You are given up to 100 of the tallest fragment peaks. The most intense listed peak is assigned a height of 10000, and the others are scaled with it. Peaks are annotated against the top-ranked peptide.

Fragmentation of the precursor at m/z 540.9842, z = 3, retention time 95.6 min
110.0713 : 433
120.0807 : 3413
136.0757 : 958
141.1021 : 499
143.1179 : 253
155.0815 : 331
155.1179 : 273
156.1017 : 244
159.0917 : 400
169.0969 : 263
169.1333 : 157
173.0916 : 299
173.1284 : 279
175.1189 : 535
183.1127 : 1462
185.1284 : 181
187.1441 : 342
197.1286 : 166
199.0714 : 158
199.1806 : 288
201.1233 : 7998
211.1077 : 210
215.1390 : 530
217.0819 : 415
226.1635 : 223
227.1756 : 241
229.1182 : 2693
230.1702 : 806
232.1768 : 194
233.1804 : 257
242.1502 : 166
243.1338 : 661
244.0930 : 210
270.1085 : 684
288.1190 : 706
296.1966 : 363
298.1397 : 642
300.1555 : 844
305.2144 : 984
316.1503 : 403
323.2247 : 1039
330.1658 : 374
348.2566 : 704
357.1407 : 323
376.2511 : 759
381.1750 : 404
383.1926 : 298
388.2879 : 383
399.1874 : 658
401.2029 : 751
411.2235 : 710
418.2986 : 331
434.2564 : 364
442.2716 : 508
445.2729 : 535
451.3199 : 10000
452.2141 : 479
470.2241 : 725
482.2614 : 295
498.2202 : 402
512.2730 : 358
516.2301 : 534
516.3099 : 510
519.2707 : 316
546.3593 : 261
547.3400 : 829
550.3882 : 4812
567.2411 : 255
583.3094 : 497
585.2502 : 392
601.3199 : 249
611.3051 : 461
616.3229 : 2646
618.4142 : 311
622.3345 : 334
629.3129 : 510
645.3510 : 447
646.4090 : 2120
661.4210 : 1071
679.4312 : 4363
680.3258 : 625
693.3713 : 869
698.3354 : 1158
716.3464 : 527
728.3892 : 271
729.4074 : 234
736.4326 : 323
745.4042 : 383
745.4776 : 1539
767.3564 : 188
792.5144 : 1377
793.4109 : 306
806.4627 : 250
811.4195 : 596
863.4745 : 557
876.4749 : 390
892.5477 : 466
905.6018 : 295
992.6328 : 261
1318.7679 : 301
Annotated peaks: 451.3199 -> y(1) +K[TMTpro]; 226.1635 -> y(1)(2+); 550.3882 -> y(2) +V; 679.4312 -> y(3) +E; 792.5144 -> y(4) +I; 905.6018 -> y(5) +L; 992.6328 -> y(6) +S; 229.1182 -> b(2) +DL; 300.1555 -> b(3) +A; 401.2029 -> b(4) +T; 516.2301 -> b(5) +D; 629.3129 -> b(6) +L; 716.3464 -> b(7) +S; 661.4210 -> y(3)-H2O; 211.1077 -> b(2)-H2O; 383.1926 -> b(4)-H2O; 498.2202 -> b(5)-H2O; 611.3051 -> b(6)-H2O; 698.3354 -> b(7)-H2O; 811.4195 -> b(8)-H2O; 201.1233 -> a(2); 601.3199 -> a(6); 155.0815 -> internal AT-H2O; 173.0916 -> internal AT; 185.1284 -> internal LA; 199.0714 -> internal TD-H2O; 199.1806 -> internal LI-CO; 215.1390 -> internal IE-CO; 217.0819 -> internal TD; 227.1756 -> internal LI; 243.1338 -> internal IE; 270.1085 -> internal ATD-H2O; 288.1190 -> internal ATD; 298.1397 -> internal DLS-H2O; 316.1503 -> internal DLS; 330.1658 -> internal TDL; 305.2144 -> intact tag
Best match: DLATDLSLIEVK[TMTpro]
Est. probability: 99%
Other candidates: -
Modified residues: a TMTpro tag on K12 | Theoretical neutral mass: 1619.9306 Da | Mass error: +0.1 ppm | Intensity explained: 56% | Cleavages seen: 10 of 11 | Protein's organism: Rattus norvegicus | Measured neutral mass: 1619.931 Da | Stretches of unproven order: D1-L2

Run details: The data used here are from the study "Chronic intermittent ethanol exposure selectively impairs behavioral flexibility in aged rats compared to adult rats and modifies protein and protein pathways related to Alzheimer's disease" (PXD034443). Taxon: Rattus norvegicus. The protease used was trypsin. Acquired on Q Exactive HF.